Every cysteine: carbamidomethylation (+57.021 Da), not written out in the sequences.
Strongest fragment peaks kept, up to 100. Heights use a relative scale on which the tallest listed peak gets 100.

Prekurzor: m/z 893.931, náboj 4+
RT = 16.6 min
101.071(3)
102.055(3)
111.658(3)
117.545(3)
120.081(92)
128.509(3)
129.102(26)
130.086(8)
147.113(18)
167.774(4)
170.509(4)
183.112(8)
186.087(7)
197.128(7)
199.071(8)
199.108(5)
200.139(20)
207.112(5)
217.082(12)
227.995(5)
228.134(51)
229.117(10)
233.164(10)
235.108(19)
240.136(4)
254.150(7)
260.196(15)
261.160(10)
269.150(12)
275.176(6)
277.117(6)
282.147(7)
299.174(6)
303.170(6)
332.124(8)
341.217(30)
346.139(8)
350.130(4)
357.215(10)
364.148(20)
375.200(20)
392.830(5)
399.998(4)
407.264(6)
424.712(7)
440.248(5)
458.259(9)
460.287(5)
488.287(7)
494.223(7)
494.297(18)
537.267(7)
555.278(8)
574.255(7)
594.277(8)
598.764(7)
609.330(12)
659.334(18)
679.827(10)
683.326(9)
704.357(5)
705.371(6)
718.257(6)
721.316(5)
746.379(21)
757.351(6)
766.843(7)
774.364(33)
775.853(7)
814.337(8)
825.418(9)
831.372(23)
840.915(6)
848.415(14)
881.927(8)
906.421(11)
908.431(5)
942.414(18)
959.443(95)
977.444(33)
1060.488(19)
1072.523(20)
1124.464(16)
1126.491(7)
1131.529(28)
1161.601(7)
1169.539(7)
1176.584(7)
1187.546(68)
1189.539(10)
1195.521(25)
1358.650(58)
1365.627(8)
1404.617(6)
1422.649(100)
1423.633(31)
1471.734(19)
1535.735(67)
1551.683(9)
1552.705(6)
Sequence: KLDTNSDGQLDFSEFLNLIGGLAM(+15.99)ACHDSFLK (prob. 99%)
Matched intensity: 79%
Bond coverage: 22 of 31
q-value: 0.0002
Stretches of unproven order: K1-D3, N5-S6, F12-E14, F15-L16, N17-L18, G21-L22, A23-M24
Peak assignments:
147.11 → y(1)
260.20 → y(2)
407.26 → y(3)
494.30 → y(4)
609.33 → y(5)
746.38 → y(6)
906.42 → y(7)
977.44 → y(8)
1195.52 → y(10)
1365.63 → y(12)
683.33 → y(12)²⁺
1422.65 → y(13)
1535.74 → y(14)
881.93 → y(16)²⁺
357.22 → b(3)
458.26 → b(4)
659.33 → b(6)
774.36 → b(7)
831.37 → b(8)
959.44 → b(9)
1072.52 → b(10)
1187.55 → b(11)
594.28 → b(11)²⁺
775.85 → b(14)²⁺
129.10 → y(1)-H2O
130.09 → y(1)-NH3
1060.49 → y(9)-CH4SO
1131.53 → y(10)-CH4SO
1358.65 → y(13)-CH4SO
1471.73 → y(14)-CH4SO
440.25 → b(4)-H2O
555.28 → b(5)-NH3
942.41 → b(9)-NH3
1169.54 → b(11)-H2O
1404.62 → b(13)-NH3
766.84 → b(14)-H2O²⁺
186.09 → int. GQ
199.07 → int. DT-H2O
200.14 → int. LN-CO
207.11 → int. FS-CO
217.08 → int. DT
228.13 → int. LN
229.12 → int. LD
233.16 → int. FL-CO
235.11 → int. FS
261.16 → int. FL
277.12 → int. EF
299.17 → int. GQL
341.22 → int. LNL
346.14 → int. FSE-H2O
364.15 → int. FSE
375.20 → int. FLN
488.29 → int. FLNL
101.07 → immonium Q
102.06 → immonium E
120.08 → immonium F

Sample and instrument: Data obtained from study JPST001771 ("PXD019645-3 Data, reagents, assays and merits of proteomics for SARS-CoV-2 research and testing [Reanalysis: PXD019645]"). The sample: material: cells. Enzyme: trypsin. Run on Orbitrap Fusion Lumos.